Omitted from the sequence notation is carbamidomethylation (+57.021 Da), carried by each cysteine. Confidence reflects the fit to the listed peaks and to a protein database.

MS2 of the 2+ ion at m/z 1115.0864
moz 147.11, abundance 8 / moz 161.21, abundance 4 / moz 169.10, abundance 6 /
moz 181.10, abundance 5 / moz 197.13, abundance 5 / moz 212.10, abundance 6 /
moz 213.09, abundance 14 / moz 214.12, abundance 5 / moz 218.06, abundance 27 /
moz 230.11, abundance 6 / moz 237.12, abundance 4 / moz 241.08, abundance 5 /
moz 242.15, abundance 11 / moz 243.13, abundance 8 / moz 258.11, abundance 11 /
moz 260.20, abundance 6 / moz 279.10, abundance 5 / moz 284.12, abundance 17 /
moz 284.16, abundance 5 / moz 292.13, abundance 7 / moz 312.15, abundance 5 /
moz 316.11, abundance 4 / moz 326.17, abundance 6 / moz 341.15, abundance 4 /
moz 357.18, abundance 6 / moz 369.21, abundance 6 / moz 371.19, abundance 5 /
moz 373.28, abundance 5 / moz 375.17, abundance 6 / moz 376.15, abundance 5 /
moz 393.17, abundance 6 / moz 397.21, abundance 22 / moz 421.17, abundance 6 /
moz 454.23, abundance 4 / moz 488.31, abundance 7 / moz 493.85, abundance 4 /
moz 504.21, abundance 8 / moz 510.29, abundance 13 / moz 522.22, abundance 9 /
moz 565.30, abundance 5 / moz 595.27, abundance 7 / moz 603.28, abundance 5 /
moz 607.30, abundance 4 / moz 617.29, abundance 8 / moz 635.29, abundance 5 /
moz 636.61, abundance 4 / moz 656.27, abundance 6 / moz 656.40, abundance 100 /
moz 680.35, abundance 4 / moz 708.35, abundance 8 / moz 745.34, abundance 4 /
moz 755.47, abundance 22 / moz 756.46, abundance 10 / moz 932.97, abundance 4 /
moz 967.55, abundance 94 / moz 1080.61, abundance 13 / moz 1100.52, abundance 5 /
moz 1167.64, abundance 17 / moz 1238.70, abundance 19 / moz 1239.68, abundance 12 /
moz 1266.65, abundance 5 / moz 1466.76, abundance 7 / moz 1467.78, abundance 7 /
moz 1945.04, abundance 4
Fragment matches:
- 147.11: y1 +K
- 260.20: y2 +L
- 373.28: y3 +L
- 488.31: y4 +D
- 656.40: y6 +PA
- 755.47: y7 +V
- 967.55: y9 +PD
- 1080.61: y10 +L
- 1238.70: y12 +AS
- 242.15: b3 +GAI
- 371.19: b4 +E
- 454.23: b5-H2O
- 617.29: b6-H2O
- 169.10: int PA
- 197.13: int VP
- 213.09: int PD
- 230.11: int QE-CO
- 243.13: int IE
- 258.11: int QE
- 284.12: int PAD
- 292.13: int YQ
- 312.15: int PDV
- 326.17: int LPD
- 357.18: int QEV
- 369.21: int ASLP
- 375.17: int TYQ-H2O
- 393.17: int TYQ
- 397.21: int PADL
- 421.17: int YQE
- 510.29: int PADLL
- 522.22: int ETYQ
- 595.27: int PDVPAD
Putative IDs: {"GAIETYQEVASLPDVPADLLK": "near certain"}
Elemental formula: C100H161N23O34 | Monoisotopic mass: 2228.1576 Da | Mass error: +0.3 ppm | Share of listed intensity explained: 69% | Cleavages seen: 11 of 20 | Residues whose order the peaks leave open: G1-I3, T5-V9, A10-S11, P13-D14, P16-A17

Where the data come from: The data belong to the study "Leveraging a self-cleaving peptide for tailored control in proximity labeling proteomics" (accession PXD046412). Species sampled: Homo sapiens. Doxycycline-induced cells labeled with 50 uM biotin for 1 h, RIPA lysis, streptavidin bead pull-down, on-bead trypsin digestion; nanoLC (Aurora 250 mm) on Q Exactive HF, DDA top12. The sample: material: cells; extract: streptavidin pull-down of biotinylated proteins. Digested with trypsin. Source instrument: Q Exactive HF. Fragments with a clear isotope pattern were recalculated as singly charged ions.